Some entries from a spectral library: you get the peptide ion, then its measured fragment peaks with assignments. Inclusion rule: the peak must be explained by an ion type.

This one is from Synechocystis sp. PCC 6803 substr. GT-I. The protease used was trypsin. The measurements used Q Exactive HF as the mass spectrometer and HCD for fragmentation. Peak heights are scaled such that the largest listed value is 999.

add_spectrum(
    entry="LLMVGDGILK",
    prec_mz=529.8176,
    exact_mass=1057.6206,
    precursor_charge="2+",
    peak_list=[
    (86.097, 999, "immonium L/I"),
    (104.053, 93, "immonium M"),
    (143.118, 160, "GI-CO internal"),
    (147.113, 40, "y1"),
    (171.113, 225, "GI internal"),
    (199.181, 748, "a2"),
    (227.175, 534, "b2"),
    (245.133, 22, "LM internal"),
    (260.197, 76, "y2"),
    (284.197, 360, "GIL internal"),
    (358.216, 23, "b3"),
    (430.302, 94, "y4"),
    (602.352, 252, "y6"),
    (701.420, 186, "y7"),
    (832.461, 348, "y8"),
    (945.545, 32, "y9")
]
)
Confidence: 99%

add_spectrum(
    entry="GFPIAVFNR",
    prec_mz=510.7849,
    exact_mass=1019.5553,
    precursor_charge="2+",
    peak_list=[
    (72.082, 11, "immonium V"),
    (86.097, 66, "immonium L/I"),
    (120.081, 153, "immonium F"),
    (143.118, 12, "AV-CO internal"),
    (171.113, 11, "AV internal"),
    (175.119, 44, "y1"),
    (177.102, 364, "a2"),
    (183.149, 794, "PI-CO internal"),
    (205.097, 68, "b2"),
    (211.144, 309, "PI internal"),
    (272.136, 21, "y2-NH3"),
    (282.181, 117, "PIA internal"),
    (284.197, 11, "IAV internal"),
    (289.162, 20, "y2"),
    (302.150, 51, "b3"),
    (381.249, 33, "PIAV internal"),
    (400.227, 12, "y7-NH3++"),
    (408.740, 452, "y7++"),
    (419.204, 21, "y3-NH3"),
    (436.230, 133, "y3"),
    (535.299, 205, "y4"),
    (589.308, 19, "y5-NH3"),
    (606.336, 999, "y5"),
    (719.420, 260, "y6"),
    (799.445, 10, "y7-NH3"),
    (816.473, 267, "y7")
]
)
Confidence: 99%

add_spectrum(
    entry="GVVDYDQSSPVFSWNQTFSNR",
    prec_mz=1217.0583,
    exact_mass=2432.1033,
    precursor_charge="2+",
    peak_list=[
    (175.119, 77, "y1"),
    (215.103, 22, "VD internal"),
    (216.098, 43, "QS internal"),
    (244.093, 22, "DQ internal"),
    (256.166, 37, "b3"),
    (279.097, 66, "DY internal"),
    (289.162, 50, "y2"),
    (371.193, 88, "b4"),
    (376.194, 210, "y3"),
    (394.124, 49, "DYD internal"),
    (407.156, 54, "YDQ internal"),
    (493.193, 65, "VDYD internal"),
    (506.260, 46, "a5"),
    (522.183, 56, "DYDQ internal"),
    (523.261, 159, "y4"),
    (534.256, 65, "b5"),
    (624.312, 179, "y5"),
    (649.283, 57, "b6"),
    (752.369, 104, "y6"),
    (777.340, 54, "b7"),
    (846.363, 25, "b8-H2O"),
    (849.384, 22, "y7-NH3"),
    (864.374, 59, "b8"),
    (866.413, 209, "y7"),
    (933.394, 56, "b9-H2O"),
    (951.406, 47, "b9"),
    (1035.455, 26, "y8-NH3"),
    (1052.493, 196, "y8"),
    (1139.523, 442, "y9"),
    (1147.525, 23, "b11"),
    (1269.561, 19, "y10-NH3"),
    (1286.593, 438, "y10"),
    (1385.660, 20, "y11"),
    (1464.699, 25, "y12-H2O"),
    (1482.713, 999, "y12"),
    (1569.746, 388, "y13"),
    (1639.749, 22, "y14-NH3"),
    (1656.779, 312, "y14"),
    (1784.824, 123, "y15"),
    (1899.862, 174, "y16"),
    (2062.924, 18, "y17"),
    (2177.942, 22, "y18"),
    (2178.961, 54, "y18 iso1")
]
)
Confidence: 99%